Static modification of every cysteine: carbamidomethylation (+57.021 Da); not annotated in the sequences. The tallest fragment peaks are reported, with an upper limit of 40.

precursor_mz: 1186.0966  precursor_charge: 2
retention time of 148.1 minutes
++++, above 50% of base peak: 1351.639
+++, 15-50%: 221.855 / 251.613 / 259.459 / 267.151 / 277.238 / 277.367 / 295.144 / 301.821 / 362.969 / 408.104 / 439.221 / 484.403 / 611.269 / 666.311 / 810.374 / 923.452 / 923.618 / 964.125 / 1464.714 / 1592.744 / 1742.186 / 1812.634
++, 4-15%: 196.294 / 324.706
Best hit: FFLEEIQLGEELLAQGDYEK [0.90]
Share of listed intensity explained: 51%; Bonds covered: 8 of 19; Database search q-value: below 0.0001; Protein match: Mitochondrial import receptor subunit TOM20 homolog (Tomm20, Q9DCC8); Organism: Mus musculus; Neutral mass: 2370.179 Da
Peak assignments: y3 = 439.22; y5 = 611.27; y7 = 810.37; y8 = 923.45; y12 = 1351.64; y13 = 1464.71; b2 = 295.14; b5 = 666.31; a2 = 267.15

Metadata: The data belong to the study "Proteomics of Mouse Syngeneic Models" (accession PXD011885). organism=Mus musculus. Sample details: strain: A20; tumor type: B cell lymphoma; extract: membrane-enriched fraction. Enzyme used for proteolysis: trypsin. The measurements used Q Exactive as the mass spectrometer and HCD for fragmentation.